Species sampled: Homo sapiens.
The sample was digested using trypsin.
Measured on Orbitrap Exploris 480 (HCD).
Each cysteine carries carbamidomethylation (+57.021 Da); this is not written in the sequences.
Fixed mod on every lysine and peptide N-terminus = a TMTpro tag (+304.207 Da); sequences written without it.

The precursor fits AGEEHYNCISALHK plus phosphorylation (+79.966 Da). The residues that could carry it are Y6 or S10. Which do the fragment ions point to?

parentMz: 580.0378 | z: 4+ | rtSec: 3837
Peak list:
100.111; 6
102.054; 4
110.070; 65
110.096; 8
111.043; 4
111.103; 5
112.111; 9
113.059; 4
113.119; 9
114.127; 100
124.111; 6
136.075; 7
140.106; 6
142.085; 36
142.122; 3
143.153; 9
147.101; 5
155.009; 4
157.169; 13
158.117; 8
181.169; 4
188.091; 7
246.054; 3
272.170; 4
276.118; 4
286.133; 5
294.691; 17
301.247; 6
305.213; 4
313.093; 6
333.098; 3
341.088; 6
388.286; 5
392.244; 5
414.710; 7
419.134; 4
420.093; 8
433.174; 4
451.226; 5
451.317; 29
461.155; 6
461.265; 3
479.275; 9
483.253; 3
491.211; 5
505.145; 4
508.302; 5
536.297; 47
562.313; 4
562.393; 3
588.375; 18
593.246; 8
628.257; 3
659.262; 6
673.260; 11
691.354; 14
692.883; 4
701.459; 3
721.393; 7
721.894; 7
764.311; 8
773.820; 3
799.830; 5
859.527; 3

Modification site Y6, peptide AGEEHY[Phospho]NCISALHK. Take b7^2+ at 593.246, b8^2+ at 673.260 and y5 at 859.527: this evidence fits Y6 and not S10.

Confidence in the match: very strong, 99%
Peaks accounted for: y1 = 451.32 | y2 = 588.38 | y2^2+ = 294.69 | y3 = 701.46 | y5 = 859.53 | b3 = 562.31 | b4 = 691.35 | b5^2+ = 414.71 | b7^2+ = 593.25 | b8^2+ = 673.26 | b10-H2O^2+ = 764.31 | b11-H2O^2+ = 799.83 | immonium E = 102.05 | immonium H = 110.07 | immonium Y = 136.08 | tag ion = 305.21